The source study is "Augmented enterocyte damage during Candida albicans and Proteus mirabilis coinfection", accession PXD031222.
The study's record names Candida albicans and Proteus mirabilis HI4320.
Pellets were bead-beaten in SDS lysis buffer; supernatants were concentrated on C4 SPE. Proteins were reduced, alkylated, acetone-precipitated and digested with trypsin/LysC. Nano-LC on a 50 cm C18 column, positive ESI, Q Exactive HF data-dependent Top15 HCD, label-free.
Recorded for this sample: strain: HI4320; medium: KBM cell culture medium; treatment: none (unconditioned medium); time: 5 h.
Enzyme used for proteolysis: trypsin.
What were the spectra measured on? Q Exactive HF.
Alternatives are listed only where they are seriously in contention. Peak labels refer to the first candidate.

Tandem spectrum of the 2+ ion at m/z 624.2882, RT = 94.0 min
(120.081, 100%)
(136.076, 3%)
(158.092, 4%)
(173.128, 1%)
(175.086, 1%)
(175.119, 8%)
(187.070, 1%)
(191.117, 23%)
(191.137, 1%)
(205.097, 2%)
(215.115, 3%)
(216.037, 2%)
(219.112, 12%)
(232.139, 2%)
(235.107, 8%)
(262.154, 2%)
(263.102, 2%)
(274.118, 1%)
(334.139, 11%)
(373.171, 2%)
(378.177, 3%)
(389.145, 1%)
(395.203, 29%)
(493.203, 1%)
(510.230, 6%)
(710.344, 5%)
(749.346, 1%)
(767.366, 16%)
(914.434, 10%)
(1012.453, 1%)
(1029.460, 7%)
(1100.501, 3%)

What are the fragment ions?
* 175.119 = y1
* 232.139 = y2
* 395.203 = y3
* 510.230 = y4
* 710.344 = y6
* 767.366 = y7
* 914.434 = y8
* 1029.460 = y9
* 1100.501 = y10
* 219.112 = b2
* 334.139 = b3
* 158.092 = y1-NH3
* 215.115 = y2-NH3
* 378.177 = y3-NH3
* 493.203 = y4-NH3
* 191.117 = a2
* 187.070 = int(AD)
* 205.097 = int(FG)
* 235.107 = int(DF-CO)
* 263.102 = int(DF)
* 373.171 = int(GSLD)
* 120.081 = Imm-F
* 136.076 = Imm-Y

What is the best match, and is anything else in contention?
FADFGSLDYGR, probability 99%